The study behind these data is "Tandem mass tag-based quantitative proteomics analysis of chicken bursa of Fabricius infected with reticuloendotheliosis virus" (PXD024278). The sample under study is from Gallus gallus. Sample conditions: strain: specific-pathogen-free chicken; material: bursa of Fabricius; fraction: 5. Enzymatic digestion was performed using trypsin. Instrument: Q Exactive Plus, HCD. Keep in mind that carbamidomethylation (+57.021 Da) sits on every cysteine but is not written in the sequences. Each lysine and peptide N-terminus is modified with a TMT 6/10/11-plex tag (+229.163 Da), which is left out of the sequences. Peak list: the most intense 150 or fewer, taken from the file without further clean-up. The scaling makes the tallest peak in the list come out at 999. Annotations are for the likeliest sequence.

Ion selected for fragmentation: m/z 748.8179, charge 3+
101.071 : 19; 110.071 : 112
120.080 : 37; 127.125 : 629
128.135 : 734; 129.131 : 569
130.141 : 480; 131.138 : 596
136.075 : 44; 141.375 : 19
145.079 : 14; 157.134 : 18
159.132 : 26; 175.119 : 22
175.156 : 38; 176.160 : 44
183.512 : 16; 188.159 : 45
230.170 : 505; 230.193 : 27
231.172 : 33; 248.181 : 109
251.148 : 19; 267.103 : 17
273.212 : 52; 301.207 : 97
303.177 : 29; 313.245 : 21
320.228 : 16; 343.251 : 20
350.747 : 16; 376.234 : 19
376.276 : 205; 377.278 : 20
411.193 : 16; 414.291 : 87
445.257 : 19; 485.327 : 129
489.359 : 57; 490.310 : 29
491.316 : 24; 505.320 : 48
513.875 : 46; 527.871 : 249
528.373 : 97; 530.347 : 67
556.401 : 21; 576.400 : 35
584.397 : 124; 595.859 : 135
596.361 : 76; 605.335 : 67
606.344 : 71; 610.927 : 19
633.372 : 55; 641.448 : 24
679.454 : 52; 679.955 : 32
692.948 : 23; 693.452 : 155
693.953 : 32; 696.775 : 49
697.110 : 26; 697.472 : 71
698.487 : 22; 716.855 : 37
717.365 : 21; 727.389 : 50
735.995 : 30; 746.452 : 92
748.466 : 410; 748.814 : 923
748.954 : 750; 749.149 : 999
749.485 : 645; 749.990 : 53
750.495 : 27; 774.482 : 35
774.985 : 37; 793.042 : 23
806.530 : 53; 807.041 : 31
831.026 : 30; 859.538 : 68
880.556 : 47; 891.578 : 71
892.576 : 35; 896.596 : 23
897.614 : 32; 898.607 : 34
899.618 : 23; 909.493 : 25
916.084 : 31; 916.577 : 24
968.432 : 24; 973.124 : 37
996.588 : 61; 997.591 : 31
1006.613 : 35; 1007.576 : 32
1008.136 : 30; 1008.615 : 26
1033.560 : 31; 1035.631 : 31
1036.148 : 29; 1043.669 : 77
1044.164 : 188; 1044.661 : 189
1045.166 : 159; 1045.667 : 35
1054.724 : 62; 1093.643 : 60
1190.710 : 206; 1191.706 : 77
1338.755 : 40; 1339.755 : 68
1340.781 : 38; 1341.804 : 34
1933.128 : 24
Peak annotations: y1 376.276, y2 505.320, y3 633.372, y4 746.452, y5 859.538, y6 996.588, y7 1093.643, y8 1190.710, y8++ 595.859, y9++ 774.482, y10++ 831.026, y11++ 880.556, y12++ 916.084, b1 301.207, b2 414.291, b3 485.327, b4 584.397, b5 697.472, b6 1054.724, b6++ 527.871, b7++ 576.400, b9++ 693.452, b11++ 806.530, a1 273.212, a4 556.401, prec+++ 748.814, int(HL) 251.148, int(PPHL) 445.257, int(AVIK) 641.448, imm. Q 101.071, imm. H 110.071, intact tag 230.170, reporter ion 127.125, reporter ion 128.135, reporter ion 129.131, reporter ion 130.141, reporter ion 131.138, intact tag isotope 231.172, y1 isotope 377.278, b6++ isotope 528.373, y8++ isotope 596.361, b9++ isotope 693.953, prec+++ isotope 749.149, prec+++ 2nd isotope 749.485, y9++ isotope 774.985, y12++ isotope 916.577, y6 isotope 997.591, y8 isotope 1191.706
Match: ALAVIKPPHLLQEK - 99%
Modifications: only the fixed ones
Elemental formula: C97[13C]12H185N22[15N]3O24
Calculated monoisotopic mass: 2243.4338 Da
Matched intensity: 69%
Bond coverage: 13 of 13
Taxon: Gallus gallus